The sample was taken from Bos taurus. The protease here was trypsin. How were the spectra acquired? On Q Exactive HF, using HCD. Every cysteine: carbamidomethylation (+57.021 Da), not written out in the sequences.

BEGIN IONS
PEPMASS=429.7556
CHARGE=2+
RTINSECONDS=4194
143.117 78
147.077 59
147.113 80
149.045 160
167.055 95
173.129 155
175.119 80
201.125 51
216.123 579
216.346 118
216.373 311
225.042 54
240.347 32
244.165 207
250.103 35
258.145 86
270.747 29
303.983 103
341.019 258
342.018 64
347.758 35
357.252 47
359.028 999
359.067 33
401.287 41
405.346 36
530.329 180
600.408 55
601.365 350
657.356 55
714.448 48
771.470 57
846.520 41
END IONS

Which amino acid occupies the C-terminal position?
It is arginine (R).

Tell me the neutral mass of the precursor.
It is 857.497 Da, since (m/z − 1.00728) × 2 gives that value.

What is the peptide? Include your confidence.
SGLAELLR
Est. probability: 99%
Next best: none

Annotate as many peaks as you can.
y1 175.119, b3 258.145, y3 401.287, y4 530.329, y5 601.365, y6 714.448, y7 771.470

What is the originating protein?
Actin filament-associated protein 1-like 2 (AFAP1L2, Q17R10), residues 35 to 42.

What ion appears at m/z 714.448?
The peak at m/z 714.448 is assigned to y6, which represents the last 6 residues (LAELLR), charge 1+.

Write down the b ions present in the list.
b3.